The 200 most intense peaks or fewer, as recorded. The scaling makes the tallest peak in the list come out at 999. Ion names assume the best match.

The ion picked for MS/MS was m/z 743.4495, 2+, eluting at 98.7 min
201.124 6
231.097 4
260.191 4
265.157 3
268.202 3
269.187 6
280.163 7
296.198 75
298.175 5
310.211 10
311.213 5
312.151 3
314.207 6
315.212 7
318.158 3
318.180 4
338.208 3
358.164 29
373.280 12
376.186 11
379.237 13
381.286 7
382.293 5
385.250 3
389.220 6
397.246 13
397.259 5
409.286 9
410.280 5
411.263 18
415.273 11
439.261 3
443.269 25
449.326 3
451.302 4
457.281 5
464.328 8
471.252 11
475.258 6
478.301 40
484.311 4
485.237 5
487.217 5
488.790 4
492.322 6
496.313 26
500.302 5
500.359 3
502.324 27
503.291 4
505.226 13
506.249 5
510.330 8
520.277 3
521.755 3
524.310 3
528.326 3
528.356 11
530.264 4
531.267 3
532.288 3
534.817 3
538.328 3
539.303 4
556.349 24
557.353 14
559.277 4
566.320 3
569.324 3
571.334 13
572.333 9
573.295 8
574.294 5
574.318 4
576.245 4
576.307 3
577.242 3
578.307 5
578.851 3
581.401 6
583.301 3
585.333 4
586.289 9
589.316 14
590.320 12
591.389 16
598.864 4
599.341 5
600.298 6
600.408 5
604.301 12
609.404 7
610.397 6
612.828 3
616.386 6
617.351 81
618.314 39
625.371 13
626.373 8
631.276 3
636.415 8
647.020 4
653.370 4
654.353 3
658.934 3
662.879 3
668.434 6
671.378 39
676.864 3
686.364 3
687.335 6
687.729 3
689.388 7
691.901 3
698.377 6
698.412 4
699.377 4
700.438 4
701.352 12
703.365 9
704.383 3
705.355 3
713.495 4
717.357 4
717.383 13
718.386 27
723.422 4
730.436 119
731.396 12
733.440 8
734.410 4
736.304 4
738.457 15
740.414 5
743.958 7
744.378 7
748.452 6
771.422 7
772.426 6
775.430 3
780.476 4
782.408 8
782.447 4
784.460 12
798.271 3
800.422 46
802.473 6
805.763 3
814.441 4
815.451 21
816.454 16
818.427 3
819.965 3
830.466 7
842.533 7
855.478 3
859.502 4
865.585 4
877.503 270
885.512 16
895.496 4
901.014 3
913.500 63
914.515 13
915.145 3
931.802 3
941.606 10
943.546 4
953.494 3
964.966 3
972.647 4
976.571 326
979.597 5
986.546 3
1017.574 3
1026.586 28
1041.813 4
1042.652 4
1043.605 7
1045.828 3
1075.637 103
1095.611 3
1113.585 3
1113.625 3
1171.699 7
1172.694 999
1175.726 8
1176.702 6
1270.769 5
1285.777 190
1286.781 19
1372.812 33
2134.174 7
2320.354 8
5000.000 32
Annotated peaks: b2 at 201.12 | int. SLP-H2O at 280.16 | b3-H2O at 296.20 | int. SLP at 298.18 | int. LPV at 310.21 | b3 at 314.21 | y3 at 373.28 | int. FLD at 376.19 | int. SLPV at 397.25 | b4 at 411.26 | int. PVVF at 443.27 | int. VFLD at 475.26 | y4-H2O at 484.31 | y8(2+) at 488.79 | b5-H2O at 492.32 | y4 at 502.32 | int. FLDE at 505.23 | b5 at 510.33 | y9(2+) at 538.33 | int. PVVFL at 556.35 | int. PVVFL iso1 at 557.35 | a6 at 581.40 | b6-H2O at 591.39 | y5-H2O at 599.34 | b6 at 609.40 | y5 at 617.35 | int. PVVFLD at 671.38 | y6 at 730.44 | b7-H2O at 738.46 | y7 at 877.50 | y8 at 976.57 | y9 at 1075.64 | b10-H2O at 1095.61 | b10 at 1113.63 | y10 at 1172.69 | y11 at 1285.78 | y11 iso1 at 1286.78 | y12 at 1372.81
Putative IDs:
1. ISLPVVFLDELLK - near certain, 99%
Molecular formula: C72H120N14O19; Monoisotopic mass: 1484.8854 Da; Share of listed intensity explained: 69%; Measured neutral mass: 1484.884 Da; Stretches of unproven order: L11-K13

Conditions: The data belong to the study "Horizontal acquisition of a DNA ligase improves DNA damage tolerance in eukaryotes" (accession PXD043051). Sample origin: Adineta vaga. Conditions of this sample: material: whole animal soluble protein extract. Proteolysis was carried out with trypsin. The mass spectrometer used for acquisition was timsTOF Pro.